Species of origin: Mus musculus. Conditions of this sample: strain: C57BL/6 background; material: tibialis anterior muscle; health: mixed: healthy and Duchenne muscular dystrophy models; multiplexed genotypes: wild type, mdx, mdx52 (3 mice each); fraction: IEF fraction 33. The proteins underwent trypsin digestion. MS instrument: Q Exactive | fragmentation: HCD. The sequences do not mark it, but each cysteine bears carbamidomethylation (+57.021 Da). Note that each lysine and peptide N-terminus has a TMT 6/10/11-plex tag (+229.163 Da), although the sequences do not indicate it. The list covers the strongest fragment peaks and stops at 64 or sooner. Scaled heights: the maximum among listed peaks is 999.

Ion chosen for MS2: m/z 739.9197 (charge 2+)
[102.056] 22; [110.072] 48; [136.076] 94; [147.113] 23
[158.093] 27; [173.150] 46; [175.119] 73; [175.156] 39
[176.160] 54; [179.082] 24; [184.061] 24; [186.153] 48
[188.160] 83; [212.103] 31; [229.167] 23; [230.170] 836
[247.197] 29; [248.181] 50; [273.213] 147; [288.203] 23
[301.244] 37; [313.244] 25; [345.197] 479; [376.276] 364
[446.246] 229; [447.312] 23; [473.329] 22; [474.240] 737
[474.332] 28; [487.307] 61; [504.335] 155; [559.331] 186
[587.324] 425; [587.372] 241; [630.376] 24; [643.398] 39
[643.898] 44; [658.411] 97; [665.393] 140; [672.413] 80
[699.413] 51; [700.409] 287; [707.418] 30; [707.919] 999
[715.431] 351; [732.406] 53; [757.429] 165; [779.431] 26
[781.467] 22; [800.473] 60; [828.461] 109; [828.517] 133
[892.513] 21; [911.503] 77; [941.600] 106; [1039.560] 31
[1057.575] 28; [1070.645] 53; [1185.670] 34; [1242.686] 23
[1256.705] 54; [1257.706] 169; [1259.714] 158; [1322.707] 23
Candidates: {"DEILGAM[Oxidation]QK": "near certain"}
Elemental formula: C58[13C]8H113N13[15N]2O20S
Theoretical neutral mass: 1477.8216 Da
Error: +2.2 ppm
Bonds covered: 8 of 8
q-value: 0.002
Protein match: Coiled-coil-helix-coiled-coil-helix domain-containing protein 7 (Chchd7, Q8K2Q5)
Taxon: Mus musculus
Observed mass: 1477.825 Da
Order taken from the database: none
Fragment annotation: 102.056 -> immonium E, 230.170 -> tag ion, 345.197 -> b1, 376.276 -> y1, 446.246 -> a2, 474.240 -> b2, 487.307 -> y2-NH3, 504.335 -> y2, 559.331 -> a3, 587.324 -> b3, 587.372 -> y3-CH4SO, 658.411 -> y4-CH4SO, 672.413 -> a4, 700.409 -> b4, 707.919 -> prec-CH4SO^2+, 715.431 -> y5-CH4SO, 757.429 -> b5, 779.431 -> y5, 800.473 -> a6, 828.461 -> b6, 828.517 -> y6-CH4SO, 892.513 -> y6, 911.503 -> b7-CH4SO, 941.600 -> y7-CH4SO, 1039.560 -> b8-CH4SO, 1070.645 -> y8-CH4SO